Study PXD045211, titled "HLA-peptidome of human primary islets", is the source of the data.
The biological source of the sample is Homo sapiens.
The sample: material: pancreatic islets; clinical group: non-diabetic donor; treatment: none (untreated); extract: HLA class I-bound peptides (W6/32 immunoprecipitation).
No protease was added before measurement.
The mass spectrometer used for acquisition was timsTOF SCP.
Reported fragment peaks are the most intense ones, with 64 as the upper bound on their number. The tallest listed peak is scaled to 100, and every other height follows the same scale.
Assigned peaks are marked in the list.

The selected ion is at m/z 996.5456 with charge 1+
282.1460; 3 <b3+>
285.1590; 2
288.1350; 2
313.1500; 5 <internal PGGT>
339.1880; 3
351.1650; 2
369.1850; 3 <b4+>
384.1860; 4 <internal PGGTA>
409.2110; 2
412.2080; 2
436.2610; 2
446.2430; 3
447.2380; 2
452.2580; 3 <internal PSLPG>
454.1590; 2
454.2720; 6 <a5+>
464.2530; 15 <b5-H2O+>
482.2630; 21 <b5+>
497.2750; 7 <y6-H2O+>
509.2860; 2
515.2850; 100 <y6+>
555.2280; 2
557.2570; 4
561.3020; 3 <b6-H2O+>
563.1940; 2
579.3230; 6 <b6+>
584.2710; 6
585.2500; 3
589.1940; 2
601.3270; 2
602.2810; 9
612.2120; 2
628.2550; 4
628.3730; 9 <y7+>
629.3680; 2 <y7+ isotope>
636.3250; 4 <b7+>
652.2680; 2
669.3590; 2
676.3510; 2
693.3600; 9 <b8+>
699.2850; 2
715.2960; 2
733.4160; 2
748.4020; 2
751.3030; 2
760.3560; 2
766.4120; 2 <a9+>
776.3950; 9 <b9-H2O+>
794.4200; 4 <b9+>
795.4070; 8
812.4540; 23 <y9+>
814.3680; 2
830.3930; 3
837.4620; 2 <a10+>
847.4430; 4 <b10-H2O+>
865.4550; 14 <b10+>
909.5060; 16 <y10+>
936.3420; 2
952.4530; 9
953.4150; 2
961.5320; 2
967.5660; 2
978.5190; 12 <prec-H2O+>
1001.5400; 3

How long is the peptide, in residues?
The peptide has 11 residues.

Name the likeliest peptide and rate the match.
SPPSLPGGTAI
ID confidence: very strong, 99%

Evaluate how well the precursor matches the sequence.
We calculate m/z 996.5360, so the error is +9.6 ppm.

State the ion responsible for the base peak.
The ion observed at m/z 515.2850 is y6+. It represents the last 6 residues (PGGTAI), charge 1+.